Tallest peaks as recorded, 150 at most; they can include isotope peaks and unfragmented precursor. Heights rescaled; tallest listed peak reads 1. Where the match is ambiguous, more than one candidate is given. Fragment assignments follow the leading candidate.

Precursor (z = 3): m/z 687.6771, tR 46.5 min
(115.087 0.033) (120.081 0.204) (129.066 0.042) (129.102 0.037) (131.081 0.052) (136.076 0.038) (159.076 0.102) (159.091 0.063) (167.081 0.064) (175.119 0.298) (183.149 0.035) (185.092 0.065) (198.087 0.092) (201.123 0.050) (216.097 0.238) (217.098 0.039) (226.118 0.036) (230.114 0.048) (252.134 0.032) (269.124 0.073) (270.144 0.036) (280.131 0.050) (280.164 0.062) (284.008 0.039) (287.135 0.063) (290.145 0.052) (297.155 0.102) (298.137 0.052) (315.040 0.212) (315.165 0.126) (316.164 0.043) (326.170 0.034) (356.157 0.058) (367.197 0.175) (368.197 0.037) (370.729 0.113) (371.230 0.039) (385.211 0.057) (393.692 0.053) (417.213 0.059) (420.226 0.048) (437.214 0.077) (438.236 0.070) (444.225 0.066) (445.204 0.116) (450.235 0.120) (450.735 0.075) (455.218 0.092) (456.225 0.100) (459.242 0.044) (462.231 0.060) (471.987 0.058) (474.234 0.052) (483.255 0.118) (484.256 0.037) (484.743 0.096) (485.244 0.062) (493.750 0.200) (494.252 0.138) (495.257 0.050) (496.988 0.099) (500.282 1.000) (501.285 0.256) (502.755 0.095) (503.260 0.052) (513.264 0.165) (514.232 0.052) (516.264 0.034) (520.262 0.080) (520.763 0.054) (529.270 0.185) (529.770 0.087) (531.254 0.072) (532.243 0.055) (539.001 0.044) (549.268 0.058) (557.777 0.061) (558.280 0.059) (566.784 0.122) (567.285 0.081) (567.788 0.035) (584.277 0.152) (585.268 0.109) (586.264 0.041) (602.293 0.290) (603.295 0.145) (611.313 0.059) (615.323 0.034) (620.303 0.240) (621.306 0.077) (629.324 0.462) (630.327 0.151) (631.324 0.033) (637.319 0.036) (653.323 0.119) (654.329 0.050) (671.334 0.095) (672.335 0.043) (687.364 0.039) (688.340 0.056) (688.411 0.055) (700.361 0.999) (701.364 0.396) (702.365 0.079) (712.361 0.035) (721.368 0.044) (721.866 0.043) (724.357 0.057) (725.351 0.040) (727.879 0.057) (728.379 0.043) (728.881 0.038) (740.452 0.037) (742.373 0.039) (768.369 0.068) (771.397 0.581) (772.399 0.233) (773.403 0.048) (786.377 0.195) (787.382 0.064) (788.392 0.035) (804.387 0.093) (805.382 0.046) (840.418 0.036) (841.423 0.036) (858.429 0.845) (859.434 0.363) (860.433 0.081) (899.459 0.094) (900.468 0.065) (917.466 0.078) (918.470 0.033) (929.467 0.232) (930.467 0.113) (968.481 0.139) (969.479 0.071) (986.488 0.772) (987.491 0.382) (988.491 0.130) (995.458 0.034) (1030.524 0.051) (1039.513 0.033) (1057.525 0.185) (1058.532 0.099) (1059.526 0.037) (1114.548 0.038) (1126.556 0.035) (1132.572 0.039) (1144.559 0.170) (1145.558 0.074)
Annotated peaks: 175.119 [y1 +R], 290.145 [y2 +D], 500.282 [y4 +PL], 629.324 [y5 +E], 700.361 [y6 +A], 771.397 [y7 +A], 858.429 [y8 +S], 929.467 [y9 +A], 986.488 [y10 +G], 493.750 [y10 2+], 1057.525 [y11 +A], 529.270 [y11 2+], 1144.559 [y12 +S], 721.368 [y15 2+ +PSL], 216.097 [b2 +QS], 315.165 [b3 +V], 462.231 [b4 +F], 549.268 [b5 +S], 620.303 [b6 +A], 804.387 [b8 +PS], 917.466 [b9 +L], 483.255 [y4-NH3], 611.313 [y5-H2O], 840.418 [y8-H2O], 968.481 [y10-H2O], 484.743 [y10-H2O 2+], 1039.513 [y11-H2O], 520.262 [y11-H2O 2+], 1126.556 [y12-H2O], 712.361 [y15-H2O 2+], 198.087 [b2-H2O], 297.155 [b3-H2O], 298.137 [b3-NH3], 444.225 [b4-H2O], 445.204 [b4-NH3], 531.254 [b5-H2O], 532.243 [b5-NH3], 602.293 [b6-H2O], 786.377 [b8-H2O], 899.459 [b9-H2O], 1114.548 [b12-H2O], 129.066 [internal AG], 131.081 [internal SA-CO], 159.076 [internal SA], 167.081 [internal PS-H2O], 185.092 [internal PS], 201.123 [internal SL], 230.114 [internal ASA], 287.135 [internal SAGA], 326.170 [internal PLD], 513.264 [internal PSLSAG], 120.081 [F immonium], 217.098 [b2 isotope], 484.256 [y4-NH3 isotope], 485.244 [y10-H2O 2+ isotope], 494.252 [y10 2+ isotope], 501.285 [y4 isotope], 520.763 [y11-H2O 2+ isotope], 529.770 [y11 2+ isotope], 603.295 [b6-H2O isotope], 621.306 [b6 isotope], 630.327 [y5 isotope], 701.364 [y6 isotope], 702.365 [y6 2nd isotope], 721.866 [y15 2+ isotope], 772.399 [y7 isotope], 773.403 [y7 2nd isotope], 787.382 [b8-H2O isotope], 788.392 [b8-H2O 2nd isotope], 841.423 [y8-H2O isotope], 859.434 [y8 isotope], 860.433 [y8 2nd isotope], 900.468 [b9-H2O isotope], 918.470 [b9 isotope], 930.467 [y9 isotope], 969.479 [y10-H2O isotope], 987.491 [y10 isotope], 988.491 [y10 2nd isotope], 1058.532 [y11 isotope], 1059.526 [y11 2nd isotope], 1145.558 [y12 isotope]
First choice: QSVFSAPSLSAGASAAEPLDR
Probability: 99%
Also possible: none
Modifications: none
Formula: C88H141N25O32
Precursor error: -3.9 ppm
Bond coverage: 17 of 20
Protein: Inositol 1,4,5-trisphosphate-gated calcium channel ITPR3 (ITPR3, Q14573)
Taxon: Homo sapiens
Residues whose order the peaks leave open: Q1-S2, P7-S8, P18-L19

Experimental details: The analysed material came from Homo sapiens. The sample was digested using trypsin. Precursor fragmentation: HCD.